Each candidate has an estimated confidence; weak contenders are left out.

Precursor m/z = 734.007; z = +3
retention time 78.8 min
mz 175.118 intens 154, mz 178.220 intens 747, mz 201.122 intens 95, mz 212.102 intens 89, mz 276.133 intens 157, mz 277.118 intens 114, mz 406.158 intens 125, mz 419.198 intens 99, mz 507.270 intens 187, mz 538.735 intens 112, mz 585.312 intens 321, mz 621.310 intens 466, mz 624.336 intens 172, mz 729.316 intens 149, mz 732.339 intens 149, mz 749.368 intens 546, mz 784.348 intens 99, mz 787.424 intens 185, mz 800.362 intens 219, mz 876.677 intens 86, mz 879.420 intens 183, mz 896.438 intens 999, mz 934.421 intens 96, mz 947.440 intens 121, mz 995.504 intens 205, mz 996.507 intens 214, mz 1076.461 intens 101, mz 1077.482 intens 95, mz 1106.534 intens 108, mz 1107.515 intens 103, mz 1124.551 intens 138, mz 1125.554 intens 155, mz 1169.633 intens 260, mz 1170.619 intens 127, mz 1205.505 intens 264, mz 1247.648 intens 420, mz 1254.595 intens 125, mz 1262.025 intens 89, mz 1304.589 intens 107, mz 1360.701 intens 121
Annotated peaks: 175.118 y1; 507.270 y4; 621.310 y5; 749.368 y6; 896.438 y7; 995.504 y8; 1124.551 y9; 729.316 b5; 800.362 b6; 1076.461 b8; 538.735 b8++; 1205.505 b9; 1304.589 b10; 419.198 y3-NH3; 732.339 y6-NH3; 879.420 y7-NH3; 1106.534 y9-H2O; 1107.515 y9-NH3; 276.133 int. FQ; 277.118 int. FE; 406.158 int. FEE; 996.507 y8 13C; 1125.554 y9 13C
Leading candidate: DK(gg)NEQAFEEVFQNANFR
Assignment confidence: 99%
Monoisotopic mass: 2198.9981 Da
Matched intensity: 61%
Bond coverage: 9 of 16
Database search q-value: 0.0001
Protein's organism: Homo sapiens
Measured neutral mass: 2198.999 Da
Residues the ladder does not order: D1-Q5, F7-E8, A14-F16

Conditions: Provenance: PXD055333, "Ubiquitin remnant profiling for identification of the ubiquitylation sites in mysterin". Organism(s): Homo sapiens. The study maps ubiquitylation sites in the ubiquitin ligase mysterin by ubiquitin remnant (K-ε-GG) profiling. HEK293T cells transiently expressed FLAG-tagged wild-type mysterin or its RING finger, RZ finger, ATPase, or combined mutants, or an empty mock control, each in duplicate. Sample conditions: strain: HEK293T; material: cells; genotype: mysterin RING finger and RZ finger mutant (H4014N/H4509A) overexpression; extract: K-ε-GG ubiquitin remnant peptide enrichment. Proteolysis was carried out with trypsin. Instrument = Orbitrap Fusion Lumos; fragmentation = HCD.